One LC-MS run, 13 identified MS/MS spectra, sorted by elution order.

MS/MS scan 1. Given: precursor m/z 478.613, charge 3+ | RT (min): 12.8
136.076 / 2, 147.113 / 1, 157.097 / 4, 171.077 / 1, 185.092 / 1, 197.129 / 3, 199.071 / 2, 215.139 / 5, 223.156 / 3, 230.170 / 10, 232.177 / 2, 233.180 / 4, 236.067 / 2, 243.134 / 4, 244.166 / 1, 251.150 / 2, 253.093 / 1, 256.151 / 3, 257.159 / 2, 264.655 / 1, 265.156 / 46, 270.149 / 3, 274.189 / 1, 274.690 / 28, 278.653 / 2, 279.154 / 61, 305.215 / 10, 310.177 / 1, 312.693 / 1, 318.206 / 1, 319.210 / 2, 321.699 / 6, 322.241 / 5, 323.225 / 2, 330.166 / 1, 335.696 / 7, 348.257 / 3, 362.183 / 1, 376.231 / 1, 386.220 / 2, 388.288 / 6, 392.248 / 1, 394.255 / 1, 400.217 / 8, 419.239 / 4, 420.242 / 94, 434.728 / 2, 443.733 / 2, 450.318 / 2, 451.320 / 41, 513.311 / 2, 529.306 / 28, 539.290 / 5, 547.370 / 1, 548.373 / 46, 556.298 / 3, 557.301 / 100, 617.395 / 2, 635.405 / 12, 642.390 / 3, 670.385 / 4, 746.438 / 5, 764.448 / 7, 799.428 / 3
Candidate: (tmtpro)-DHIESPK(tmtpro), confident, 99%
Matched peaks:
557.301 b2+
420.242 b1+
279.154 b2++
548.373 y2+
451.320 y1+
274.690 y2++
529.306 a2+
635.405 y3+
305.215 intact tag
400.217 b4++
764.448 y4+
335.696 b3++
539.290 b2-H2O+
215.139 int IE-CO
746.438 y4-H2O+
243.134 int IE
157.097 int SP-CO
670.385 b3+
799.428 b4+
642.390 a3+
223.156 int HI-CO
270.149 b2-H2O++
251.150 int HI
617.395 y3-H2O+
434.728 b5-H2O++
443.733 b5++
330.166 int IES
185.092 int SP
392.248 a1+
318.206 y3++

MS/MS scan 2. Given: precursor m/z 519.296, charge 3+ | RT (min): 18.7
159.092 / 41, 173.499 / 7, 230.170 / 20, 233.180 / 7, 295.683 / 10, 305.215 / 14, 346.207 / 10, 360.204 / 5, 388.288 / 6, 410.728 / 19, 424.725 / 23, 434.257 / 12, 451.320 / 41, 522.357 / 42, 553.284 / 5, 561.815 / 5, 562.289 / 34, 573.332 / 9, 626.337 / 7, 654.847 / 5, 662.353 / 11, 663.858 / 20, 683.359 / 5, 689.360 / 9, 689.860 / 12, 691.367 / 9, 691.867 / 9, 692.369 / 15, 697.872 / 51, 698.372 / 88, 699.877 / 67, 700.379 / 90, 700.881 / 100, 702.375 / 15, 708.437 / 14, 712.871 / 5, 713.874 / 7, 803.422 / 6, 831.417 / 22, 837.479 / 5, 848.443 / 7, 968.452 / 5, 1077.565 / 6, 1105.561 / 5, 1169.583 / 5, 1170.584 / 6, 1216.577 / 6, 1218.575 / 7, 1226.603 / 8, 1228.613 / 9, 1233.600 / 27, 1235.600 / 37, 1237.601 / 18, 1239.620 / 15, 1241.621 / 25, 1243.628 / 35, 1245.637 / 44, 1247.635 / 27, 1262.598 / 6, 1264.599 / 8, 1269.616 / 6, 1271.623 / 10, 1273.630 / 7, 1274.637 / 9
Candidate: (tmtpro)-EREEWAK(tmtpro), confident, 99%
Matched peaks:
522.357 y2+
451.320 y1+
159.092 immonium W
424.725 b4++
831.417 b4-NH3+
410.728 y4-NH3++
702.375 b3-NH3+
305.215 intact tag
708.437 y3+
434.257 b1+
346.207 y3-NH3++
295.683 b2++
573.332 b2-NH3+
848.443 b4+
1077.565 a6+
553.284 b6++
360.204 b3++
561.815 y6++
1105.561 b6+
837.479 y4+

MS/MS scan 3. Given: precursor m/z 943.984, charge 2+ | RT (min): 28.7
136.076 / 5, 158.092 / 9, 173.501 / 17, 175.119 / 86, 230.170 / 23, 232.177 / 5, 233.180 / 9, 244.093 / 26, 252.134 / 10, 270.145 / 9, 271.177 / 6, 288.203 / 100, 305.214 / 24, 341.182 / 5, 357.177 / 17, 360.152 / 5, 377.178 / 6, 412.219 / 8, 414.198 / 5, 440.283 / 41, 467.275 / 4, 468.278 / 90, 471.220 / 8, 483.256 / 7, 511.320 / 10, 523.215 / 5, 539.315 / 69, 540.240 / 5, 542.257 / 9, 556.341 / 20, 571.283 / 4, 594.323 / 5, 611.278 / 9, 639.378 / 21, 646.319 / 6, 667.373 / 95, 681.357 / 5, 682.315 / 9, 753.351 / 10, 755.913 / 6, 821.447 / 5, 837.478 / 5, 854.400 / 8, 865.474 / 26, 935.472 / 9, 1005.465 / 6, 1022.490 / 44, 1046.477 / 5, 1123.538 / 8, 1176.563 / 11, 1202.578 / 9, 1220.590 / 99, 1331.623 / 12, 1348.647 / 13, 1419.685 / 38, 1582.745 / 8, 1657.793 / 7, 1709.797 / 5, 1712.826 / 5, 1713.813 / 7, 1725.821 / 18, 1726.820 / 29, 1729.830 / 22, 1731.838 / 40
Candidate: (tmtpro)-YAQPTPATAAAYSDR, confident, 99%
Matched peaks:
1220.590 y12+
667.373 b3+
468.278 b1+
175.119 y1+
539.315 b2+
1022.490 y10+
440.283 a1+
1419.685 y14+
865.474 b5+
305.214 intact tag
639.378 a3+
1348.647 y13+
1331.623 y13-NH3+
511.320 a2+
252.134 int TPA-H2O
753.351 y7+
158.092 y1-NH3+
682.315 y6+
270.145 int TPA
611.278 y5+
935.472 precursor-NH3++
1202.578 y12-H2O+
854.400 y8+
1123.538 y11+
412.219 int PATAA
483.256 int PATAAA
377.178 y3+
1005.465 y10-NH3+
360.152 y3-NH3+
837.478 a5+
540.240 y4+
341.182 int PATA
523.215 y4-NH3+
136.076 immonium Y

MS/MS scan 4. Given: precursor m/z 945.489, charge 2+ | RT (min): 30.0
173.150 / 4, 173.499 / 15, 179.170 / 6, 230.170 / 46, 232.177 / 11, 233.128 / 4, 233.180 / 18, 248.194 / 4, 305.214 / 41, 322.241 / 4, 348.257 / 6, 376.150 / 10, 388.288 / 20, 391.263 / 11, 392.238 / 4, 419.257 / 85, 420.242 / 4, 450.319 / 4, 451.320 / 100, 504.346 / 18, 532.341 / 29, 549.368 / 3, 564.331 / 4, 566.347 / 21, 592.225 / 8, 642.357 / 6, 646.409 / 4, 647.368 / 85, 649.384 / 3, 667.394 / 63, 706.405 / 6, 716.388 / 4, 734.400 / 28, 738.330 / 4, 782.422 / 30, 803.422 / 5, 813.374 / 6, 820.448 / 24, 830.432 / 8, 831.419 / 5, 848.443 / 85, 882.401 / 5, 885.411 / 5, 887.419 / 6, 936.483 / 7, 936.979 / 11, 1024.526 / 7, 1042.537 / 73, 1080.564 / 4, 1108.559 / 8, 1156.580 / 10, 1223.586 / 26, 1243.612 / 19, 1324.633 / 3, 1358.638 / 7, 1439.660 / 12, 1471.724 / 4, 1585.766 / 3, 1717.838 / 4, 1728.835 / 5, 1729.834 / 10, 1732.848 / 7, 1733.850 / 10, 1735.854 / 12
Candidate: (tmtpro)-NIDSNPYDTDK(tmtpro), confident, 99%
Matched peaks:
451.320 y1+
419.257 b1+
848.443 b5+
647.368 b3+
1042.537 y6+
667.394 y3+
305.214 intact tag
782.422 y4+
532.341 b2+
734.400 b4+
1223.586 b8+
820.448 a5+
566.347 y2+
1243.612 y8+
504.346 a2+
1439.660 b10+
936.979 precursor-NH3++
391.263 a1+
376.150 int PYD
1156.580 y7+
830.432 b5-H2O+
1108.559 b7+
592.225 int PYDTD
1358.638 y9+
936.483 precursor-H2O++
1024.526 y6-H2O+
706.405 a4+
831.419 b5-NH3+
1471.724 y10+
716.388 b4-H2O+
1080.564 a7+
649.384 y3-H2O+
1324.633 b9+

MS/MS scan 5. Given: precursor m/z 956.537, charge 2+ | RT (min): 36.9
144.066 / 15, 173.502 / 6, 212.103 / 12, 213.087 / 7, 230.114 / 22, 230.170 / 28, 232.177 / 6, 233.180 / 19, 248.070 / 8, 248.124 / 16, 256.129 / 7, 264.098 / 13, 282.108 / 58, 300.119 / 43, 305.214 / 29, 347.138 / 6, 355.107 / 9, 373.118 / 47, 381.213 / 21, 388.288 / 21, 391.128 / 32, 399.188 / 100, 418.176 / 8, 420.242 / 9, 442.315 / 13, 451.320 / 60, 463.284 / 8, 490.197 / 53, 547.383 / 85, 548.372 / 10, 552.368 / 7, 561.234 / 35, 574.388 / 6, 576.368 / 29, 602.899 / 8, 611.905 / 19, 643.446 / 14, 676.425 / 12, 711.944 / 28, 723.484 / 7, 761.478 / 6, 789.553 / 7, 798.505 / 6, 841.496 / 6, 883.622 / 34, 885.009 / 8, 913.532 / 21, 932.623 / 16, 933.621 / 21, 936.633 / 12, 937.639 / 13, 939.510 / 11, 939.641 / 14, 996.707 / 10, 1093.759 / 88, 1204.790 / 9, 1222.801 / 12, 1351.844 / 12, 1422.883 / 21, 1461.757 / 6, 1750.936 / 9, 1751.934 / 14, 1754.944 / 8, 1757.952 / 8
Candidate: (ac)-TSC(cam)VAEEPIK(tmtpro)K(tmtpro), confident, 99%
Matched peaks:
1093.759 y4+
451.320 y1+
490.197 b4+
373.118 b3-H2O+
561.234 b5+
883.622 y2+
391.128 b3+
305.214 intact tag
711.944 y7++
1422.883 y7+
611.905 y5++
144.066 b1+
643.446 int PIK(tmtpro)
676.425 y6++
1351.844 y6+
1222.801 y5+
996.707 y3+
1204.790 y5-H2O+
885.009 y10++
248.070 int SC(cam)
602.899 y5-H2O++
418.176 int SC(cam)VA
213.087 b2-H2O+
761.478 y8++
841.496 y9++
347.138 int SC(cam)V
1461.757 b10+

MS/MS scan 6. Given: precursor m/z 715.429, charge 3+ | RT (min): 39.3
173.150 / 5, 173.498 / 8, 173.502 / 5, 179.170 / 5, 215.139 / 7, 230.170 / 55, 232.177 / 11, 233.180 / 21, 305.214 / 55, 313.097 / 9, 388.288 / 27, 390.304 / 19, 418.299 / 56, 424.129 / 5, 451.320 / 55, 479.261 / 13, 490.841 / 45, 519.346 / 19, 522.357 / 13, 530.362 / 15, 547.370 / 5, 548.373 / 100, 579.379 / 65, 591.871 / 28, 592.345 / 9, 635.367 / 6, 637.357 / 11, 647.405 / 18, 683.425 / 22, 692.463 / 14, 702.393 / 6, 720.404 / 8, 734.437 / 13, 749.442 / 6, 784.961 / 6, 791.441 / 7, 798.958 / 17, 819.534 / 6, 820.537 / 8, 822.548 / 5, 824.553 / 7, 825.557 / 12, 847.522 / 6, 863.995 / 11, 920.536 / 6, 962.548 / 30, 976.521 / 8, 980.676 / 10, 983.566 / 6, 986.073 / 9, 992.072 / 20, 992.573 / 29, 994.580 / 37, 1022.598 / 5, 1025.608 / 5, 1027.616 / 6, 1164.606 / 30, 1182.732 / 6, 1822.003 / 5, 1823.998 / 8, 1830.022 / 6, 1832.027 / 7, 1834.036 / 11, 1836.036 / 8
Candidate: (tmtpro)-LTQSLDSDK(tmtpro)PK(tmtpro), confident, 99%
Matched peaks:
548.373 y2+
418.299 b1+
305.214 intact tag
451.320 y1+
490.841 y3++
962.548 b6+
1164.606 b8+
591.871 y5++
390.304 a1+
519.346 b2+
647.405 b3+
798.958 b9++
530.362 y2-H2O+
734.437 b4+
863.995 y10++
980.676 y3+
749.442 y8++
847.522 b5+
1182.732 y5+
635.367 int SDK(tmtpro)

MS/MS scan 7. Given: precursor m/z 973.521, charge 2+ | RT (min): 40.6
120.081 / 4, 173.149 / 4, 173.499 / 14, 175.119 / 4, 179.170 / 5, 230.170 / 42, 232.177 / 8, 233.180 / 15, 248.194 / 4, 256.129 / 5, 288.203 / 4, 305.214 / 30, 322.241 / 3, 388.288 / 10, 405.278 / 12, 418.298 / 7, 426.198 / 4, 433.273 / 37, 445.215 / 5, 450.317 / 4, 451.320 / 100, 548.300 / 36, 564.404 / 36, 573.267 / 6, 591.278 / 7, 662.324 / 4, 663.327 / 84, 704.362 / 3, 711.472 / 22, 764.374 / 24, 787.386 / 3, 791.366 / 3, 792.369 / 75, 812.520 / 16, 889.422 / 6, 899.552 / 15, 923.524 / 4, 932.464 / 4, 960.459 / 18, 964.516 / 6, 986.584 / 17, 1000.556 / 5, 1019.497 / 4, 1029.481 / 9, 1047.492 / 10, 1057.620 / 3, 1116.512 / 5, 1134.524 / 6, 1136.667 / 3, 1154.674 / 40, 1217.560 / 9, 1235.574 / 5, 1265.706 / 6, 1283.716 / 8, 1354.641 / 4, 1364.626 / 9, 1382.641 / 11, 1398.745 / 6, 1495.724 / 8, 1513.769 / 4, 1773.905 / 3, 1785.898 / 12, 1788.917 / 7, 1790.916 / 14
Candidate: (tmtpro)-QDDEPASSTFIK(tmtpro), confident, 99%
Matched peaks:
451.320 y1+
663.327 b3+
792.369 b4+
1154.674 y8+
433.273 b1+
548.300 b2+
564.404 y2+
305.214 intact tag
764.374 a4+
711.472 y3+
960.459 b6+
986.584 y6+
812.520 y4+
899.552 y5+
405.278 a1+
1382.641 b10+
1047.492 b7+
1217.560 b9-H2O+
1029.481 b7-H2O+
1364.626 b10-H2O+
1495.724 b11+
1283.716 y9+
591.278 int PASSTF
964.516 precursor-H2O++
889.422 b5+
1134.524 b8+
1398.745 y10+
1265.706 y9-H2O+
256.129 int PAS
1116.512 b8-H2O+
1235.574 b9+
1513.769 y11+
1354.641 a10+
932.464 a6+
1019.497 a7+
120.081 immonium F
1057.620 y7+
1136.667 y8-H2O+

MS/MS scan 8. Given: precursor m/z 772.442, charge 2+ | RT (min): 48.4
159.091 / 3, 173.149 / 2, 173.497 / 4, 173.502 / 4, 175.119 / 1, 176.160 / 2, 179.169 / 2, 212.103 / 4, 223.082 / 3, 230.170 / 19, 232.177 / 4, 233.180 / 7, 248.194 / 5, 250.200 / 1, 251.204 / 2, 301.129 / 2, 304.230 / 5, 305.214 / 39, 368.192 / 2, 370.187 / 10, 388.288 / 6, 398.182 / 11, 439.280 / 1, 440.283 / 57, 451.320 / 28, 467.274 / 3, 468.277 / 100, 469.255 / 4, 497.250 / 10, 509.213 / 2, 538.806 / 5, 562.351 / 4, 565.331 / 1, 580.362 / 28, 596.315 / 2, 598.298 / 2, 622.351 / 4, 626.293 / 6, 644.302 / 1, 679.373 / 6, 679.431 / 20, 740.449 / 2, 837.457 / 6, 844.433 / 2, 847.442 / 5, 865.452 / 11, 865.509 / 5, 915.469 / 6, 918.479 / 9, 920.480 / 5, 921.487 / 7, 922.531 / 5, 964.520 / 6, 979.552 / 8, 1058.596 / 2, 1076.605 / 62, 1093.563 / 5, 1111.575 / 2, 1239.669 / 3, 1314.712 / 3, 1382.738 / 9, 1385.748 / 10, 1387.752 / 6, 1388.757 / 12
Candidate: (tmtpro)-YPGGWVEK(tmtpro), confident, 99%
Matched peaks:
468.277 b1+
1076.605 y7+
440.283 a1+
305.214 intact tag
580.362 y2+
451.320 y1+
679.431 y3+
398.182 int PGGW
865.452 b5+
497.250 int PGGWV
979.552 y6+
679.373 b4+
964.520 b6+
626.293 int PGGWVE
837.457 a5+
1093.563 b7+
847.442 b5-H2O+
922.531 y5+
538.806 y7++
865.509 y4+
562.351 y2-H2O+
622.351 b3+
212.103 int PGG
159.091 immonium W
1058.596 y7-H2O+
301.129 int GGW
565.331 b2+

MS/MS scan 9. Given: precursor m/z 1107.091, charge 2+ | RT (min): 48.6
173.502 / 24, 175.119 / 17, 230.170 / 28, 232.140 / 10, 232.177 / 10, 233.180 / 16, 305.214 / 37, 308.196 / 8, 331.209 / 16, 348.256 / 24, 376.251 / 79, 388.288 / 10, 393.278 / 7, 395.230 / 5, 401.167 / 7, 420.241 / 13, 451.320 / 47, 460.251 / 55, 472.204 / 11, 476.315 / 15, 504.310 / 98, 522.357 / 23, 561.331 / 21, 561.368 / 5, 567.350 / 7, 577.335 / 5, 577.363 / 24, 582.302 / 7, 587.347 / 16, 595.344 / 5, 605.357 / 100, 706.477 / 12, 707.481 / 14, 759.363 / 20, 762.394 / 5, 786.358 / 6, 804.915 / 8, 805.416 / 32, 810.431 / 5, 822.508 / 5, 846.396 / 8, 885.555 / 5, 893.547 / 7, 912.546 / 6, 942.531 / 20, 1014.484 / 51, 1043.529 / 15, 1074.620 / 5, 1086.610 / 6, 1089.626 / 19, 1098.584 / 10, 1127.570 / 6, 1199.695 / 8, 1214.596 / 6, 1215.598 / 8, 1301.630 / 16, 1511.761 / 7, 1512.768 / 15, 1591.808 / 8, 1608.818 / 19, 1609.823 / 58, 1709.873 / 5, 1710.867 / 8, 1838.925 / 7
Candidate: (tmtpro)-AQTPPISSLPASPSDEVGR, confident, 99%
Matched peaks:
605.357 b3+
504.310 b2+
376.251 b1+
460.251 y4+
1014.484 y10+
305.214 intact tag
577.363 a3+
348.256 a1+
759.363 y7+
1608.818 y16+
175.119 y1+
331.209 y3+
587.347 b3-H2O+
1301.630 y13+
476.315 a2+
1098.584 precursor-NH3++
232.140 y2+
1591.808 y16-NH3+
804.915 y16++
846.396 y8+
1710.867 y17+ M+1
1199.695 b9+
1215.598 y12+ M+1
308.196 int PPI
401.167 int DEVG
1511.761 y15+
1127.570 y11+
1214.596 y12+
912.546 b6+
1086.610 b8+
1709.873 y17+
595.344 int PPISSL
395.230 int PPIS

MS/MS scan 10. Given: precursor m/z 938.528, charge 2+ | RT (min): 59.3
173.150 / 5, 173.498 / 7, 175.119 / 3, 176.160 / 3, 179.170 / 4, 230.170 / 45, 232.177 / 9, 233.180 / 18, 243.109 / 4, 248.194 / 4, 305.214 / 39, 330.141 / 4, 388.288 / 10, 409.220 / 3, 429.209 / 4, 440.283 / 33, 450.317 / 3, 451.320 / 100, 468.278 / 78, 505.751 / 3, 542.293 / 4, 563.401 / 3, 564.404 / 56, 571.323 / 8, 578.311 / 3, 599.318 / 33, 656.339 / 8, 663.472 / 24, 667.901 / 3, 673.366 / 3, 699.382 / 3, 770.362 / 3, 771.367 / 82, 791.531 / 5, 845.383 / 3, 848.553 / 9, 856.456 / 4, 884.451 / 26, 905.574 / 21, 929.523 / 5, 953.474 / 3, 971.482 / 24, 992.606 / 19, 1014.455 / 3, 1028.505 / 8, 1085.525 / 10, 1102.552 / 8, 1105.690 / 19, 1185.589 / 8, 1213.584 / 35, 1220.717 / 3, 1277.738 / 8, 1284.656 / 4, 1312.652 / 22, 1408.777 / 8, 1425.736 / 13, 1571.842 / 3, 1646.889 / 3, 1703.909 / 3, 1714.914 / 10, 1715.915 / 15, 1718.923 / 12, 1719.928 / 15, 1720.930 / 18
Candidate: (tmtpro)-YMGDLSGGQVLK(tmtpro), confident, 99%
Matched peaks:
451.320 y1+
771.367 b4+
468.278 b1+
564.404 y2+
305.214 intact tag
1213.584 b9+
440.283 a1+
599.318 b2+
884.451 b5+
971.482 b6+
663.472 y3+
1312.652 b10+
905.574 y6+
1105.690 y8+
992.606 y7+
1425.736 b11+
1085.525 b8+
848.553 y5+
1028.505 b7+
1277.738 y10+
1185.589 a9+
656.339 b3+
1408.777 y11+
571.323 a2+
791.531 y4+
929.523 precursor-H2O++
1284.656 a10+
243.109 int GGQ
856.456 a5+
330.141 int SGGQ
1220.717 y9+
953.474 b6-H2O+

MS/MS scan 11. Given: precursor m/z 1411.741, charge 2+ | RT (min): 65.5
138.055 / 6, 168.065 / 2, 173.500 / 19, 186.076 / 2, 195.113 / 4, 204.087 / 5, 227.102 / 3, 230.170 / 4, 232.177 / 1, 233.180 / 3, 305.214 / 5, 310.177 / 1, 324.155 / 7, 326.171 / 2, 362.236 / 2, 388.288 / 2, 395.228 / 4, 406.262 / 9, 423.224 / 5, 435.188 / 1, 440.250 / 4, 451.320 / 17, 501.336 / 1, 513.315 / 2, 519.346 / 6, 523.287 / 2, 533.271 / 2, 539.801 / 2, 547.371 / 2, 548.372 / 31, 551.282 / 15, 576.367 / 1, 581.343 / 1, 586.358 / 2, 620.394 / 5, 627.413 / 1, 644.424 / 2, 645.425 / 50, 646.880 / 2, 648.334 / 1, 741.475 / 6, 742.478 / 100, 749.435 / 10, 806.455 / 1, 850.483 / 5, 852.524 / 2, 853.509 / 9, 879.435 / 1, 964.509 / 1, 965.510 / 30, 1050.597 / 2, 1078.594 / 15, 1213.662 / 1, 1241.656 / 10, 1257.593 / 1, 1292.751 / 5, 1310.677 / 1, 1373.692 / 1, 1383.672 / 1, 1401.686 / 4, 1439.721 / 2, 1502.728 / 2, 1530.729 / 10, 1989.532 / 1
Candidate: (tmtpro)-TLTETDLYC(cam)EPPEVQPPPK(tmtpro), confident, 99%
Matched peaks:
742.478 y4+
645.425 y3+
548.372 y2+
965.510 b6+
451.320 y1+
551.282 int PPEVQ
1078.594 b7+
1530.729 b10+
749.435 b4+
1241.656 b8+
406.262 b1+
853.509 y5-NH3+
324.155 int EPP
519.346 b2+
423.224 int PPEV
850.483 b5+
1292.751 y9+
620.394 b3+
305.214 intact tag
1401.686 b9+
195.113 int PP
227.102 int EP
326.171 int PEV
646.880 y9++
1050.597 a7+
1502.728 a10+
627.413 y3-H2O+
1213.662 a8+
501.336 b2-H2O+
1373.692 a9+
648.334 int PPEVQP
1383.672 b9-H2O+

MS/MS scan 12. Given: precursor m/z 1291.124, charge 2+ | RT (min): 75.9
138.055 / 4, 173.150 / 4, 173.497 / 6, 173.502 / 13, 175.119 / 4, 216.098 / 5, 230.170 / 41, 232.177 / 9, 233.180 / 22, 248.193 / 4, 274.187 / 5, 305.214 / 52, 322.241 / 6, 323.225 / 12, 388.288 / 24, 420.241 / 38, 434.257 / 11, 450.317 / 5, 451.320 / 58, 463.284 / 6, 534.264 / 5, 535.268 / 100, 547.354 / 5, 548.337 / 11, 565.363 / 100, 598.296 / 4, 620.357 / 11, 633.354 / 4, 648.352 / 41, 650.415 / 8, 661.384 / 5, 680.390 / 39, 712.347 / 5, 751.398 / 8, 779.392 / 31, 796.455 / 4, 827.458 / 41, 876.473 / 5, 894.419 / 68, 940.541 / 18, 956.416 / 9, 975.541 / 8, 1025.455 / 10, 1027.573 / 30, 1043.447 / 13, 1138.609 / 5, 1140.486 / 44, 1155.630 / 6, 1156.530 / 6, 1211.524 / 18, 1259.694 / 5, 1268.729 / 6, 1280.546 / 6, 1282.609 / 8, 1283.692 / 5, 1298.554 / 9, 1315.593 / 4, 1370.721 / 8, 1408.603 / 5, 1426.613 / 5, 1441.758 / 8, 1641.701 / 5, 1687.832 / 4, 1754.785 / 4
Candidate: (tmtpro)-DDLMDMDASQQSLFDNK(tmtpro), confident, 99%
Matched peaks:
535.268 b2+
565.363 y2+
894.419 b5+
451.320 y1+
305.214 intact tag
1140.486 b7+
827.458 y4+
648.352 b3+
680.390 y3+
420.241 b1+
779.392 b4+
1027.573 y6+
1211.524 b8+
940.541 y5+
620.357 a3+
548.337 y2-NH3+
1025.455 b6+
1298.554 b9+
1441.758 y10+
751.398 a4+
1370.721 y9+
1282.609 precursor-NH3++
1280.546 b9-H2O+
1155.630 y7+
1426.613 b10+
1641.701 b12+
1138.609 y7-NH3+
547.354 y2-H2O+
1283.692 y8+
1408.603 b10-H2O+
216.098 int SQ
1687.832 y12+
1754.785 b13+

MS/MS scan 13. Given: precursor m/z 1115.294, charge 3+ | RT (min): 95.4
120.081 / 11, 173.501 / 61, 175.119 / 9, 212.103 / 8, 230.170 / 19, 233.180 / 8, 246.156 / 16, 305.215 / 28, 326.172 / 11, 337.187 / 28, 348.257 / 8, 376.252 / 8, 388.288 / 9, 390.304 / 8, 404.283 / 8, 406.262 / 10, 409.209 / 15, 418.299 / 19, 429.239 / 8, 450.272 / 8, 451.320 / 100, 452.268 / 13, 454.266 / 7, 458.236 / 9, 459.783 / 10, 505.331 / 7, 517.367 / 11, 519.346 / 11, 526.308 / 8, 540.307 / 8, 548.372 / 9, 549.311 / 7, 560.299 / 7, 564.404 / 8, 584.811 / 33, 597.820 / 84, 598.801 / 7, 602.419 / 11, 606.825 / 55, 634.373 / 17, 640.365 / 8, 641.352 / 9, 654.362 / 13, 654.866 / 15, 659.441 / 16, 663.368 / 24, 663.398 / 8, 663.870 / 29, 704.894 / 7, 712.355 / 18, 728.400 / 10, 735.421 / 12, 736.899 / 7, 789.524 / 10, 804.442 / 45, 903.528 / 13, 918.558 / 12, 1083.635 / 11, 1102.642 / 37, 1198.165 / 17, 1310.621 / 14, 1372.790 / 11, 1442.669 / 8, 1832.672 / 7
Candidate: (tmtpro)-AILGPM(ox)LLDQPLDGVTSSLPSPEQLK(tmtpro), probable, 90%
Matched peaks:
451.320 y1+
1102.642 y7+
305.215 intact tag
659.441 b4+
903.528 b6+
918.558 y5+
326.172 int PLD
1372.790 b10+
602.419 b3+
459.783 y5++
376.252 b1+
348.257 a1+
564.404 y2+

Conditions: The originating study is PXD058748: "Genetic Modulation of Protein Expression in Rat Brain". The biological source of the sample is Rattus norvegicus. Conditions of this sample: material: whole brain. enzyme=trypsin. Instrument = Orbitrap Fusion; fragmentation = HCD.